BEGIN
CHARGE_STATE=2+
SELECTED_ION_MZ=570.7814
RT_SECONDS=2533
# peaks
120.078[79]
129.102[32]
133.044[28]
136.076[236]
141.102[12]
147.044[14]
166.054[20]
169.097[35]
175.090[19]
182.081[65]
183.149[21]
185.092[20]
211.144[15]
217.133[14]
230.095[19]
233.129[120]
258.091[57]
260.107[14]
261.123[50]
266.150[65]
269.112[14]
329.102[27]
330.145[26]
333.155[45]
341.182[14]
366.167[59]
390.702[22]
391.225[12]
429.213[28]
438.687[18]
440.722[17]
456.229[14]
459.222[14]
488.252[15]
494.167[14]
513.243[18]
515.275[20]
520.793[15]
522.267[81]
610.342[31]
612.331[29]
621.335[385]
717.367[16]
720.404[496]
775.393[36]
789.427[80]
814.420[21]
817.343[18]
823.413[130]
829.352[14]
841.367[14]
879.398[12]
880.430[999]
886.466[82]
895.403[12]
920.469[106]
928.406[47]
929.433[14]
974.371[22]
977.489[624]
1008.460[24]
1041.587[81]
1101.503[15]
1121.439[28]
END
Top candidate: GYPCVVRPSY (secure, 98%)
Monoisotopic mass: 1139.5434 Da
Error: +4.3 ppm
Intensity explained: 34%
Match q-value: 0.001
Protein: Multifunctional protein CAD (CAD, P27708)
Protein positions: 1082-1091
Neutral mass: 1139.548 Da
Assigned peaks: y1 182.08, y2 269.11, y3 366.17, y4 522.27, y5 621.34, y6 720.40, y7 823.41, y8 920.47, b7 775.39, Imm-Y 136.08

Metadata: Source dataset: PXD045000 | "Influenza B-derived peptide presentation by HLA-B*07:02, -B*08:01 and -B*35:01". In terms of species, the sample is from Homo sapiens. The spectra come from peptides that were not subjected to protease digestion. Run on Q Exactive.